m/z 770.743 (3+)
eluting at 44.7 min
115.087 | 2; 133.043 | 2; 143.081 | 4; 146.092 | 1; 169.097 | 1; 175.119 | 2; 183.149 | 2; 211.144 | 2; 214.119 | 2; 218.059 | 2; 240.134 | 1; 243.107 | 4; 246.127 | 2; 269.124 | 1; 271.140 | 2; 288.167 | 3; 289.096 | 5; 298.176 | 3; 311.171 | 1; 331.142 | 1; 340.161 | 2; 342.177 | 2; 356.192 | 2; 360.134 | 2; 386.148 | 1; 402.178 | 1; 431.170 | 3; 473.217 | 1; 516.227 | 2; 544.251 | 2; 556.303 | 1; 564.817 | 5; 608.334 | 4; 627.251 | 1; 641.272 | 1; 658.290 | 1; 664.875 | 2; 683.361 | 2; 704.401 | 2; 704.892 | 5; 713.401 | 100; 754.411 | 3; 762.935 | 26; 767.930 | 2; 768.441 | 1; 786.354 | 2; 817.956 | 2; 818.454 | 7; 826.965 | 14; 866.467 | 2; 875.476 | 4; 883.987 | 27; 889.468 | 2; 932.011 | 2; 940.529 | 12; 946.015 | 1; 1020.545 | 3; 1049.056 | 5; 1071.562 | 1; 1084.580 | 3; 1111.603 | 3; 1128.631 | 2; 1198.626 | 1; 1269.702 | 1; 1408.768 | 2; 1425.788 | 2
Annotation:
y1: 175.119
y10: 1128.631
y10++: 564.817
y11++: 608.334
y12++: 664.875
y13: 1425.788
y13++: 713.401
y14++: 762.935
y15++: 826.965
y16++: 883.987
y17++: 940.529
y18++: 1020.545
y19++: 1049.056
y20++: 1084.580
b2: 143.081
b3: 214.119
b4: 271.140
b5: 431.170
b6: 544.251
b8: 786.354
y6-NH3: 683.361
y10-NH3: 1111.603
y10-NH3++: 556.303
y11-NH3: 1198.626
y13-NH3: 1408.768
y13-H2O++: 704.401
y13-NH3++: 704.892
y15-H2O++: 817.956
y15-NH3++: 818.454
y16-NH3++: 875.476
y17-NH3++: 932.011
b7-NH3: 641.272
a2: 115.087
internal PL-CO: 183.149
internal PL: 211.144
internal GC(cam): 218.059
internal NQ: 243.107
internal AGC(cam): 289.096
internal PLS: 298.176
internal GC(cam)L: 331.142
internal NQV: 342.177
internal LNQ: 356.192
internal AAGC(cam): 360.134
internal AGC(cam)L: 402.178
internal C(cam)LNQ: 516.227
imm C(cam): 133.043
Assignment: AAAGC(cam)LNQVPLSPFLAGPRNTR, 99%
Modified residues: carbamidomethylation on C5
Elemental formula: C100H164N32O29S
Explained intensity: 90%
Bond coverage: 12 of 21
Neutral mass: 2309.207 Da

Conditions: Experimental condition: run type: standard. Fragmentation used: HCD. The peptides are synthetic standards.